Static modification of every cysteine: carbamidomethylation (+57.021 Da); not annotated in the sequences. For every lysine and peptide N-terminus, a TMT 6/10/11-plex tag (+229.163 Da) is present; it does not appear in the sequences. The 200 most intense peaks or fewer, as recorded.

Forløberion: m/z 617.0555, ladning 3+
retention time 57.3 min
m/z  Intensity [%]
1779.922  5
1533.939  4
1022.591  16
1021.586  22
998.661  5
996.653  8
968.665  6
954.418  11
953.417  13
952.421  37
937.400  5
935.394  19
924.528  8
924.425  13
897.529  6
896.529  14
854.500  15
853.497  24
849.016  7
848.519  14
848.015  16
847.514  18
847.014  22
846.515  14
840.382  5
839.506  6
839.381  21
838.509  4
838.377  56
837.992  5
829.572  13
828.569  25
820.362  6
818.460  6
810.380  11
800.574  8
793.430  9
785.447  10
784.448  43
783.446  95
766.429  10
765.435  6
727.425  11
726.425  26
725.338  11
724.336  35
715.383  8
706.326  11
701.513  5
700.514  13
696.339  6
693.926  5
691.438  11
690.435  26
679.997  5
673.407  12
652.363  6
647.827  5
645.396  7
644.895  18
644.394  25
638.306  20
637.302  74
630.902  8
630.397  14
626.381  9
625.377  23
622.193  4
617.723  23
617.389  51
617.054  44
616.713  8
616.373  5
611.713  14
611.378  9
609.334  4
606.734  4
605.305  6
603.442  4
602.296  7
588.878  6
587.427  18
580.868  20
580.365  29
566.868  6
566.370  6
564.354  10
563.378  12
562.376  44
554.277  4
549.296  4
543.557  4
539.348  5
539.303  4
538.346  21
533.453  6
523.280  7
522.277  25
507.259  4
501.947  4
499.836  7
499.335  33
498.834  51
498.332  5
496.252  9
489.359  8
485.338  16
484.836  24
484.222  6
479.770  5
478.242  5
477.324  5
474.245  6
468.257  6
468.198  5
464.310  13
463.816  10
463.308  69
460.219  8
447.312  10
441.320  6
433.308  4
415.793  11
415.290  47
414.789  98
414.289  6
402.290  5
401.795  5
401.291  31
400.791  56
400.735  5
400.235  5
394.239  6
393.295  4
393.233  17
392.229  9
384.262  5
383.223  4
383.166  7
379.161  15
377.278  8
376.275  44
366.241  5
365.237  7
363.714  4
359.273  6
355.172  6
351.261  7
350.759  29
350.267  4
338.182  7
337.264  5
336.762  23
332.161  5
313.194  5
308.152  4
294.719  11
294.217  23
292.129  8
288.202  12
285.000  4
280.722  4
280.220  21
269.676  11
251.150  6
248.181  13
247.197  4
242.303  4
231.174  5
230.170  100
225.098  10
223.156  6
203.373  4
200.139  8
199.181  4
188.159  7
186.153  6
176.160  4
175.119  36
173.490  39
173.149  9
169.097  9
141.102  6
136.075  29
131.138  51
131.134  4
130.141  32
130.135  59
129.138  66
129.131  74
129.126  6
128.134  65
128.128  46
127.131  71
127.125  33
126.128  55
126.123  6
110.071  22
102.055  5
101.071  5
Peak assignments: Imm-Q (101.071), tag reporter (126.123), tag reporter (126.128), tag reporter (127.125), tag reporter (127.131), tag reporter (128.128), tag reporter (128.134), tag reporter (129.126), tag reporter (129.131), tag reporter (129.138), tag reporter (130.135), tag reporter (130.141), tag reporter (131.134), tag reporter (131.138), Imm-Y (136.075), intact tag (230.170), intact tag iso1 (231.174), b1 2+ (294.217), b1 2+ iso1 (294.719), internal-PAY (332.161), b2 2+ (350.759), b2 2+ iso1 (351.261), y1 (376.275), y1 iso1 (377.278), b3 2+ (414.789), b3 2+ iso1 (415.290), b3 2+ iso2 (415.793), internal-QPAY (460.219), y2 (463.308), y2 iso1 (464.310), b5 2+ (498.834), b5 2+ iso1 (499.335), b5 2+ iso2 (499.836), y3 (562.376), y3 iso1 (563.378), b6 2+ (580.365), b6 2+ iso1 (580.868), b1 (587.427), precursor-NH3 3+ (611.378), precursor-NH3 3+ iso1 (611.713), precursor 3+ (617.054), precursor 3+ iso1 (617.389), precursor 3+ iso2 (617.723), b7 2+ (644.394), b7 2+ iso1 (644.895), b7 2+ iso2 (645.396), y4-NH3 (673.407), y4 (690.435), y4 iso1 (691.438), b8 2+ (693.926), b2 (700.514), b2 iso1 (701.513), a3 (800.574), b3 (828.569), b3 iso1 (829.572), y5 (853.497), y5 iso1 (854.500), y6 (924.528), a5 (968.665), b5 (996.653), y7 (1021.586), y7 iso1 (1022.591)
Interpretation: KLQPAYQVSK
ID confidence: 99%
Formula: C77[13C]12H148N17[15N]3O21; Theoretical neutral mass: 1848.1442 Da; Intensity explained: 52%; Backbone bonds with an ion: 9 of 9; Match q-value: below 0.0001
Looks chimeric with: YEDSNNLGTSHLLR/3 at m/z 616.65, with y1 (175.119), y2 (288.202), b2 (522.277), y4 (538.346), y5 (625.377), b3 (637.302), b4 (724.336), y6 (726.425), y7 (783.446), b5 (838.377), y8 (896.529), b6 (952.421)

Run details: The sample is from Sus scrofa domesticus. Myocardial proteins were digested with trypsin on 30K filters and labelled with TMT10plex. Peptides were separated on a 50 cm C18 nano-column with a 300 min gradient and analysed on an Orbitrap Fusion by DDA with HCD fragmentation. Recorded for this sample: strain: Large White; material: myocardial tissue. For digestion, trypsin was used. Fragmentation by HCD; spectra measured on Orbitrap Fusion.